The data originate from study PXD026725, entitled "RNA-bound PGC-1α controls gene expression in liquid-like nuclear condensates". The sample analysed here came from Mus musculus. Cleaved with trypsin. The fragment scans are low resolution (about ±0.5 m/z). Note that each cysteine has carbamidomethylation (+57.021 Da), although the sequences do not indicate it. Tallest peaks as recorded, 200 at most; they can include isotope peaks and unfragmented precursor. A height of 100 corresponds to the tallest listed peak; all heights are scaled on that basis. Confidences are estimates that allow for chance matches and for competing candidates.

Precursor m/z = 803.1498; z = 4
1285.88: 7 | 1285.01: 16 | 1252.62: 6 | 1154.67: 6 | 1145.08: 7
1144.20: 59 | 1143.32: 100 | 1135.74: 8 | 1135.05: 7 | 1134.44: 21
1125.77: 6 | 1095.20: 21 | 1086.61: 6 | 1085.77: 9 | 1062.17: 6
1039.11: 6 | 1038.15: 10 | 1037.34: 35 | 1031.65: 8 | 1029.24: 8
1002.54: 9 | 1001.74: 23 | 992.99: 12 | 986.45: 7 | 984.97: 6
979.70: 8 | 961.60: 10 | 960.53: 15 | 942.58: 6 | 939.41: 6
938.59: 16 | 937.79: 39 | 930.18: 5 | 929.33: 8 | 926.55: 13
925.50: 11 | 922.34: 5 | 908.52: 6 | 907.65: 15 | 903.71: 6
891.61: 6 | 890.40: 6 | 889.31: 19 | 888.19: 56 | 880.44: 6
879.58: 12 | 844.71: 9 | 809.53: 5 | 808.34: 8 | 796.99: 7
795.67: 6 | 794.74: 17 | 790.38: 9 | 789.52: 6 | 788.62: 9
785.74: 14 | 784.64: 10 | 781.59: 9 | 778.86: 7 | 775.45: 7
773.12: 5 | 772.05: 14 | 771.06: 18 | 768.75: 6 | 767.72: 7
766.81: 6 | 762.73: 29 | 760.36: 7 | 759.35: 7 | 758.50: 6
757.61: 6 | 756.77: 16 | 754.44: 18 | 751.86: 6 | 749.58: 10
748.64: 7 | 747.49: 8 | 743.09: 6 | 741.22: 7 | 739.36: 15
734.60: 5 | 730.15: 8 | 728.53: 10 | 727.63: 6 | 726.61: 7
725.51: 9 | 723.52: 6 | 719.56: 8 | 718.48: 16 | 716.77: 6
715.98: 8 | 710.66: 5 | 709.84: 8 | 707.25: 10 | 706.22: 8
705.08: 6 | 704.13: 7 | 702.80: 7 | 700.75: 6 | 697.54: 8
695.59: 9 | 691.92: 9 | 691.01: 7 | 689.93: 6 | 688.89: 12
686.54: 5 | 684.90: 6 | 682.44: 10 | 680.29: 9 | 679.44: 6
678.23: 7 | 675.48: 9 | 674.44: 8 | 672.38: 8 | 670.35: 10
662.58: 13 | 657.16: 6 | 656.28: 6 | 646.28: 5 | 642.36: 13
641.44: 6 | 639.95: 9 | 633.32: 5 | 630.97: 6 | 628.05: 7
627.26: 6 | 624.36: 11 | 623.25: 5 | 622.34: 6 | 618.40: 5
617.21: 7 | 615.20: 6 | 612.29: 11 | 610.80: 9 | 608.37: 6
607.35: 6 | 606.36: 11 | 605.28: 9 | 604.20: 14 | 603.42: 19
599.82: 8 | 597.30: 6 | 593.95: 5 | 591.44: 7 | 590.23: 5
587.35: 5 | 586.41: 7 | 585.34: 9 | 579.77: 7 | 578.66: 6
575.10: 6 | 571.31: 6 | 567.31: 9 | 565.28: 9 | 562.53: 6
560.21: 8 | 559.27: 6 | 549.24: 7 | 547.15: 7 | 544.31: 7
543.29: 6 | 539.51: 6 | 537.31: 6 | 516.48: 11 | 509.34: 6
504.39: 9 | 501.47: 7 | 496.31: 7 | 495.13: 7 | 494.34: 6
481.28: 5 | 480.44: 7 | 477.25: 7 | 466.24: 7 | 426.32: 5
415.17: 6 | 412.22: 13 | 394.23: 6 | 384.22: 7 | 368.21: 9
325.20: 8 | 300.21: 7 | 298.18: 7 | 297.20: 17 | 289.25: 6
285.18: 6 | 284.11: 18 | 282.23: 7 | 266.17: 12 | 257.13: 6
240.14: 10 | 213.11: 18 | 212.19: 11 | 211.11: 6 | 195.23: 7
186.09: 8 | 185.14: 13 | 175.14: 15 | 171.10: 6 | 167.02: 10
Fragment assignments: y1 = 175.14; b3 = 212.19; a4 = 297.20; b4 = 325.20; b5 = 412.22; y4 = 504.39; y10 2+ = 516.48; y5-H2O = 585.34; y5 = 603.42; b7-H2O = 624.36; b7 = 642.36; y6 = 718.48; y6 isotope = 719.56; b8 = 739.36; y16 2+ = 844.71; y17 2+ = 888.19; b10 = 925.50; y18 2+ = 937.79; y9 = 960.53; y9 isotope = 961.60; y19 2+ = 1001.74; y10 = 1031.65; y20 2+ = 1037.34; y22 2+ = 1143.32; y25 2+ = 1285.01
Proposed peptides:
1. GPGLSTEPSVPDAQVSTRPSQSAGNADVNSKR, secure, 99%
Molecular formula: C131H217N43O51; Precursor mass error: -0.2 ppm; Matched intensity: 25%; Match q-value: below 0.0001; From protein: 28S rRNA (cytosine-C(5))-methyltransferase (Nop2, Q922K7); Position in protein: 641-672; Observed mass: 3208.570 Da